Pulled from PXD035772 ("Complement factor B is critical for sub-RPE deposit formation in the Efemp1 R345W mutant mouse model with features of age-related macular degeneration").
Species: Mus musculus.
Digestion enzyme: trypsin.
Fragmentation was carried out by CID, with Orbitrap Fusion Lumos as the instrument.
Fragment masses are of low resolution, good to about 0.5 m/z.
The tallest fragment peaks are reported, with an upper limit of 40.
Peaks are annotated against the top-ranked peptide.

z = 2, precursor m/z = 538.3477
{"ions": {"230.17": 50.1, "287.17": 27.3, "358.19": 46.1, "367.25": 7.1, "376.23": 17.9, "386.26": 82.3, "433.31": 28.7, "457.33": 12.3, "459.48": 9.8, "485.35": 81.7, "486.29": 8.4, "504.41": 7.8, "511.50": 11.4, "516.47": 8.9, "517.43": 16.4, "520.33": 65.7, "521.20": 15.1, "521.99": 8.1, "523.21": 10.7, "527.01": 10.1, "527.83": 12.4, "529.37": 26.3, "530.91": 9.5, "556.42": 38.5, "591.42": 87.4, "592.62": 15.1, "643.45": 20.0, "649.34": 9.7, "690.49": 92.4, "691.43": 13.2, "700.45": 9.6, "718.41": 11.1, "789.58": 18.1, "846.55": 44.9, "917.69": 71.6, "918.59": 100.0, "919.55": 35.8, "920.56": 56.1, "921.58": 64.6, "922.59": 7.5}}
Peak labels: 690.49 [y(5)], 591.42 [y(4)], 386.26 [b(2)], 485.35 [b(3)], 520.33 [y(3)], 358.19 [a(2) or y(1)-H2O], 556.42 [b(4)], 433.31 [y(2)], 287.17 [b(1)], 529.37 [prec-H2O(2+)], 643.45 [b(5)], 789.58 [y(6)], 376.23 [y(1)], 521.20 [y(3) M+1], 691.43 [y(5) M+1], 457.33 [a(3)], 700.45 [b(6)], 486.29 [b(3) M+1]
Candidate: (+229.16)-GVVASGK(+229.16)
Estimated confidence: 99%
Other possibilities: none close
Calculated mass: 1074.6803 Da
Error: +0.5 ppm
Explained intensity: 54%
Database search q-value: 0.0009
Protein's organism: Mus musculus